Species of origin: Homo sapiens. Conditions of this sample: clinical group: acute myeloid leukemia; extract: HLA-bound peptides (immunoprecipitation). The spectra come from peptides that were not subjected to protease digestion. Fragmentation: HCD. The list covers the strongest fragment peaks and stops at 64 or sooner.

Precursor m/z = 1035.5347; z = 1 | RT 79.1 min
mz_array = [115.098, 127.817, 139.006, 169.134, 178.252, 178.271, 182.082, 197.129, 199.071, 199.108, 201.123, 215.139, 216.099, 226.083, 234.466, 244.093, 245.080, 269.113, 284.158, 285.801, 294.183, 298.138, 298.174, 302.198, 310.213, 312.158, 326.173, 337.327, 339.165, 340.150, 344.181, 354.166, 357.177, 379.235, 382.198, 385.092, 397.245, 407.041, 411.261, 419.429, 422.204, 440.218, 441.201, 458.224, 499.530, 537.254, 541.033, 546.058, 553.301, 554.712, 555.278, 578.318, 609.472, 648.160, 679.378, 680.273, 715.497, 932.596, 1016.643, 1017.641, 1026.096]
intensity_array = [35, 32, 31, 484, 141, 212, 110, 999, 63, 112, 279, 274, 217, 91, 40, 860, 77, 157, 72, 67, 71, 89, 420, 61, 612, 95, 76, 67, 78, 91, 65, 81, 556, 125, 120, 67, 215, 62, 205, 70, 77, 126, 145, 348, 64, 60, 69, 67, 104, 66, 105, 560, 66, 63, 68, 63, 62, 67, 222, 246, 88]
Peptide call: NEITPVLSY 99%
Mods: none
Monoisotopic mass: 1034.5284 Da
Precursor mass error: -1.0 ppm
Cleavages seen: 7 of 8
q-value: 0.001
Species: Homo sapiens
Precursor neutral mass: 1034.527 Da
Residues whose order the peaks leave open: N1-E2
Fragment ions: 182.082 y1 | 269.113 y2 | 382.198 y3 | 578.318 y5 | 244.093 b2 | 357.177 b3 | 458.224 b4 | 555.278 b5 | 440.218 b4-18 | 441.201 b4-17 | 216.099 a2 | 298.174 int(TPV) | 310.213 int(PVL) | 326.173 int(EIT-18) | 344.181 int(EIT) | 397.245 int(PVLS) | 411.261 int(ITPV)